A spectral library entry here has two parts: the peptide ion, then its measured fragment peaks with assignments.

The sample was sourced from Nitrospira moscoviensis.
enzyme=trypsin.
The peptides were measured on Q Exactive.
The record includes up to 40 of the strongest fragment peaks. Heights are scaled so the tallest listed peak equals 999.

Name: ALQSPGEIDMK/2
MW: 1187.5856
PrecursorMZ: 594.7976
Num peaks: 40
84.045 254 immonium E-H2O
86.097 688 immonium L/I
91.057 189
101.071 833 immonium Q
129.102 149 y1-H2O
147.112 218 y1
157.133 999 a2
167.055 64
171.075 133
185.128 359 b2
188.102 195 int(QS-CO)
198.086 257 int(QS-H2O)
199.072 66
216.096 348 int(QS)
239.094 104
242.148 71 int(LQ)
278.152 344 y2
284.123 229 int(PGE)
285.008 192
287.004 69
299.060 128
300.060 72
313.184 94 b3
355.067 183
356.068 252
357.065 138
371.153 81 int(SPGE)
393.177 210 y3
395.191 206 y7++
397.204 96 int(PGEI)
506.260 133 y4
512.231 357 int(PGEID)
557.338 222
599.264 85
692.317 135 y6
709.304 67
789.379 475 y7
801.421 66
876.407 244 y8
987.426 98
Reliability: 0.99

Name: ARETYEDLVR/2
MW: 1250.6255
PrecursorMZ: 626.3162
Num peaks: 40
101.071 102
102.055 131 immonium E
110.071 276
112.086 88 immonium R-NH3
113.070 81
115.087 126
129.102 221
147.113 119
158.092 122 y1-NH3
167.055 305
175.118 999 y1
186.123 146
211.118 371 b2-NH3
215.139 139
221.083 116
225.041 408
227.020 131
227.040 175
228.145 138 b2
239.094 770
241.092 242
257.161 88 y2-NH3
272.171 154
295.102 171
299.059 284
301.016 89
301.056 129
340.160 104 b3-NH3
387.270 490 y3
467.739 105
502.296 101 y4
617.816 98
741.544 82
750.337 84 b6
794.402 104 y6
797.410 144
836.188 83
865.366 575 b7
978.433 153
1024.491 112 y8
Reliability: 0.99

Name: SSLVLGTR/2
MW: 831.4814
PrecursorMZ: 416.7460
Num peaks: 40
60.045 64 a1
60.056 34
70.066 229
72.081 210 immonium V
72.125 45
84.081 59
86.097 915 immonium L/I
102.055 55
104.053 87
110.071 38
112.087 59 immonium R-NH3
115.086 36
116.070 37
120.080 35
129.065 49
129.102 85
136.075 125
147.076 87 a2
158.091 99 y1-NH3
173.128 36 int(SL-CO)
175.071 64 b2
175.118 999 y1
185.164 104 int(LV-CO)
199.180 42
201.122 34 int(SL)
213.158 41 int(LV)
215.138 85
243.133 138
269.123 41
270.143 176 b3-H2O
274.186 78
287.133 71
288.154 66 b3
316.160 35 y3-NH3
333.186 152 y3
382.206 105
400.218 106
446.270 311 y4
545.338 190 y5
658.425 62 y6
Reliability: 0.99

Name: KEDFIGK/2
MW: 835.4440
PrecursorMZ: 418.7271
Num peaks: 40
70.066 44
72.081 31
84.045 87 immonium E-H2O
84.081 999 immonium K-NH3
86.097 210 immonium L/I
101.107 37 a1
102.055 140 immonium E
110.071 179
115.086 31
120.080 71 immonium F
129.102 424 y1-H2O
130.086 149 y1-NH3
147.112 125 y1
158.092 30
175.118 153
186.123 81 y2-H2O
187.107 29 y2-NH3
195.087 44
204.133 293 y2
245.075 62
255.107 37
263.101 31
299.648 31
306.117 31
317.217 44 y3
324.130 47
341.191 99
343.172 32
356.143 47 b3-NH3
392.143 63 int(EDF)
410.213 59 p-NH3++
458.197 180
464.283 31 y4
527.255 107
559.246 49
579.314 30 y5
587.239 168
598.290 63
658.275 57
708.355 48 y6
Reliability: 0.99

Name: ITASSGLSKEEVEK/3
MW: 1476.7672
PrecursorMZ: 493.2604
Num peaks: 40
102.055 129 immonium E
129.102 507 y1-H2O
130.086 384 y1-NH3
131.081 150 int(AS-CO)
142.122 625
145.096 820 int(TA-CO)
147.112 612 y1
152.106 141
159.075 146 int(AS)
169.132 90
173.091 552 int(TA)
187.143 999 a2
197.127 253 b2-H2O
214.081 132 int(SSG-H2O)
215.138 379 b2
216.132 142 int(SK)
232.091 112 int(SSG)
240.133 163
258.143 424 y2-H2O
260.123 90 int(TAS)
276.154 286 y2
285.116 96
375.222 144 y3
504.263 104 y4
509.772 179 y9++
553.287 356 y10++
573.287 118
596.803 595 y11++
623.318 89 y12-H2O++
632.322 461 y12++
633.309 254 y5
673.839 105 y13-H2O++
682.845 250 y13++
761.399 201 y6
830.424 141 y7-H2O
848.430 583 y7
961.512 131 y8
1018.534 216 y9
1105.568 214 y10
1192.597 231 y11
Reliability: 0.99